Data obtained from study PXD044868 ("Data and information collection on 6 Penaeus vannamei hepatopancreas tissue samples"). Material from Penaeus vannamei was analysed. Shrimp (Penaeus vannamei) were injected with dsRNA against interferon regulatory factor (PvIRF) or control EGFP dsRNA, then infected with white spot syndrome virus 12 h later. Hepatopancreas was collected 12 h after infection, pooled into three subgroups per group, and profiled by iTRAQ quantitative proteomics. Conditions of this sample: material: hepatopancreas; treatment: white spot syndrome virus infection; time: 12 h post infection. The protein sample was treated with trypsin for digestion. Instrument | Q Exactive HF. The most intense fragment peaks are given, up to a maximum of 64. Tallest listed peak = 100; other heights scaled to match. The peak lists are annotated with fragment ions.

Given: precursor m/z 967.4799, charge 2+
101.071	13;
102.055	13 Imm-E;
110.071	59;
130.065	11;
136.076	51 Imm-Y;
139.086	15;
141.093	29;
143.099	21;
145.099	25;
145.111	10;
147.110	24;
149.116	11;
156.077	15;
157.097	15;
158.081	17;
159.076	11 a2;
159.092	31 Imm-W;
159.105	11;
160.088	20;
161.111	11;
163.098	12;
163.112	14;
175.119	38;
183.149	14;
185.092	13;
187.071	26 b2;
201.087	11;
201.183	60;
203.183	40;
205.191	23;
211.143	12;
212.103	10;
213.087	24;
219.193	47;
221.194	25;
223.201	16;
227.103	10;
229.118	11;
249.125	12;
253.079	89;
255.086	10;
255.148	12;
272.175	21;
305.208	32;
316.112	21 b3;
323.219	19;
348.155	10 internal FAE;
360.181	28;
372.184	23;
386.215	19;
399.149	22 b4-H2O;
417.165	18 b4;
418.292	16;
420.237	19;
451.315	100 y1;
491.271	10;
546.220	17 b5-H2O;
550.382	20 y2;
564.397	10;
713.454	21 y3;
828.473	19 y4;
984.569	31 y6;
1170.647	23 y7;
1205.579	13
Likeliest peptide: DAETFAEWGVDYVK[iTRAQ8plex] (firm, 99%)
Molecular formula: C82[13C]7H128N19[15N]O28
Bonds covered: 9 of 13
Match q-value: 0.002
Measured neutral mass: 1932.945 Da
Order taken from the database: D1-A2, F5-E7, G9-V10